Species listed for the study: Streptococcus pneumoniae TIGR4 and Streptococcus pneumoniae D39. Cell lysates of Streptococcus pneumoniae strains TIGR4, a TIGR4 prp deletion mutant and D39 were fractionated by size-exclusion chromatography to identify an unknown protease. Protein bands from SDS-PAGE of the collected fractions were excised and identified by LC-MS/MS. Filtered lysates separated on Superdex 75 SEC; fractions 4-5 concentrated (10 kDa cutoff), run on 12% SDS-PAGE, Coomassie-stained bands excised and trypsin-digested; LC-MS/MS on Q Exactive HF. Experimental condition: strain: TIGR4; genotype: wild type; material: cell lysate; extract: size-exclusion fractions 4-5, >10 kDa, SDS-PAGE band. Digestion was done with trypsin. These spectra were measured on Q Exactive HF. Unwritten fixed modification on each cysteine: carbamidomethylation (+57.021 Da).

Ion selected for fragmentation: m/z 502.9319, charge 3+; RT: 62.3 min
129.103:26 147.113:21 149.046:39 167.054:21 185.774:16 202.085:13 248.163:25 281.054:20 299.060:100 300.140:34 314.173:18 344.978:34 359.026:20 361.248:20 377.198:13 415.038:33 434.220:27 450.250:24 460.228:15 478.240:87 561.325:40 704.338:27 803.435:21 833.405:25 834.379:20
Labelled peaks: 147.11 y1; 248.16 y2; 361.25 y3; 561.33 y5; 803.44 y7; 377.20 b3; 478.24 b4; 704.34 b6; 129.10 y1-H2O; 460.23 b4-H2O; 450.25 a4; 314.17 internal EIA
Possible peptides: {"RGYTPEEIAELTK": 0.99}
Calculated mass: 1505.7726 Da; Precursor mass error: +0.9 ppm; Share of listed intensity explained: 46%; Backbone bonds with an ion: 7 of 12; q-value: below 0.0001; Organism: Streptococcus pneumoniae